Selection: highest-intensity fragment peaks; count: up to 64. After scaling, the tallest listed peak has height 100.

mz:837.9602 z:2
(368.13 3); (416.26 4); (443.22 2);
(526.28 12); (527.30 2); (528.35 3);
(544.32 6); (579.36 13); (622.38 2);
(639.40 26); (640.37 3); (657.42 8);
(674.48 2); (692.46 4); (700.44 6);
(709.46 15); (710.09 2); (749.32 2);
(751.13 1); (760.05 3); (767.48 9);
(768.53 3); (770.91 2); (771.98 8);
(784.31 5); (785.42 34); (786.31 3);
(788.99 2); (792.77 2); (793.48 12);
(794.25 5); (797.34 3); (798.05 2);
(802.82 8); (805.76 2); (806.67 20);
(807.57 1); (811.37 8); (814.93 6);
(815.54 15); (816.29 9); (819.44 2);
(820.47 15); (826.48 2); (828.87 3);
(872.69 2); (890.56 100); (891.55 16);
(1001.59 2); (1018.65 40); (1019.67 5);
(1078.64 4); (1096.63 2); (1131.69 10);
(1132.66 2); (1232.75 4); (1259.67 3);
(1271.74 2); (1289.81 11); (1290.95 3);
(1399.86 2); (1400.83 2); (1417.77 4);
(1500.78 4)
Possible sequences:
* [+57.0215]-VTQGTLQPTLYQIR (likely)
Measured neutral mass: 1673.906 Da
Interpreted peaks: 416.26: y3, 579.36: y4, 692.46: y5, 793.48: y6, 890.56: y7, 1018.65: y8, 1131.69: y9, 1232.75: y10, 1289.81: y11, 1417.77: y12, 709.46: y12²⁺, 760.05: y13²⁺, 443.22: b4, 544.32: b5, 657.42: b6, 785.42: b7, 1096.63: b10, 1259.67: b11, 674.48: y5-H2O, 1001.59: y8-NH3, 1271.74: y11-H2O, 1399.86: y12-H2O, 1400.83: y12-NH3, 700.44: y12-H2O²⁺, 368.13: b3-H2O, 526.28: b5-H2O, 639.40: b6-H2O, 767.48: b7-H2O, 1078.64: b10-H2O, 786.31: b7 M+1, 891.55: y7 M+1, 1019.67: y8 M+1, 1132.66: y9 M+1, 1290.95: y11 M+1

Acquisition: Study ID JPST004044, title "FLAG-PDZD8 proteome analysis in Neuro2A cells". Sample organism: Mus musculus. Recorded for this sample: strain: Neuro2A; material: cells; extract: FLAG immunoprecipitate. Proteolysis: trypsin. MS used: LTQ Orbitrap. Expect fragment mass errors of up to 0.5 m/z.